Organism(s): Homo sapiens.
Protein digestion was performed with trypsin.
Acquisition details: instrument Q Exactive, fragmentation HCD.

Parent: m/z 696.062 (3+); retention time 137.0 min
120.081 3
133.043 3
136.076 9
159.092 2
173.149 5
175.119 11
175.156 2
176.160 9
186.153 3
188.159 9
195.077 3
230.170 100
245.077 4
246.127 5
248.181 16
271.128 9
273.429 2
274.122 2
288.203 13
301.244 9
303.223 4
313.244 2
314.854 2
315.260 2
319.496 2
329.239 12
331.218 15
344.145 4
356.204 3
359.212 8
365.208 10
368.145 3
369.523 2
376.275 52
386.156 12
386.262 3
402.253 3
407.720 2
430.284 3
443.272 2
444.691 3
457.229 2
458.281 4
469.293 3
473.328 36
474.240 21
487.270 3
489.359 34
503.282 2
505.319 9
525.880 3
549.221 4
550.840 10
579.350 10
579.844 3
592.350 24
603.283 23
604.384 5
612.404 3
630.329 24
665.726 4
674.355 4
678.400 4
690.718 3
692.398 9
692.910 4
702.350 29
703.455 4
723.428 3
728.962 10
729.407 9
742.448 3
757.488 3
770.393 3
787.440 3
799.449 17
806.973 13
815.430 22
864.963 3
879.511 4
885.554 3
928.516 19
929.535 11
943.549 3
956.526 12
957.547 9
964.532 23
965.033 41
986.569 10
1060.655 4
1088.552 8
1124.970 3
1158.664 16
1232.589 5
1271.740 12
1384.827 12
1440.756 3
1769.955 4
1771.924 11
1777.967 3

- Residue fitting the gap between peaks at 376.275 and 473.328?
  Delta = 97.053; match: proline (P) (residue mass 97.053).

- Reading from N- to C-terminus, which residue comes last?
  That is lysine (K).

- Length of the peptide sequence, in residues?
  Residue count: 13.

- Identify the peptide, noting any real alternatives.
  (+229.16)-EDEVLIC(+57.02)IQQRPK(+229.16) (almost certain)

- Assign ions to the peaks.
  immonium C(cam) at 133.04, intact tag at 230.17, a1 at 331.22, internal DEV at 344.15, b1 at 359.21, y1 at 376.28, y5(2+) at 443.27, internal DEVL at 457.23, y2 at 473.33, b2 at 474.24, b3 at 603.28, y3-NH3 at 612.40, a4 at 674.36, y9(2+) at 692.91, b4 at 702.35, y10(2+) at 742.45, y4 at 757.49, a5 at 787.44, y11(2+) at 806.97, b5 at 815.43, y5 at 885.55, b6 at 928.52, b7 at 1088.55, y7 at 1158.66, y8 at 1271.74, y9 at 1384.83

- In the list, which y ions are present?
  y1, y2, y4, y5, y7, y8, y9, y10 and y11.

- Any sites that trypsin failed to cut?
  None present.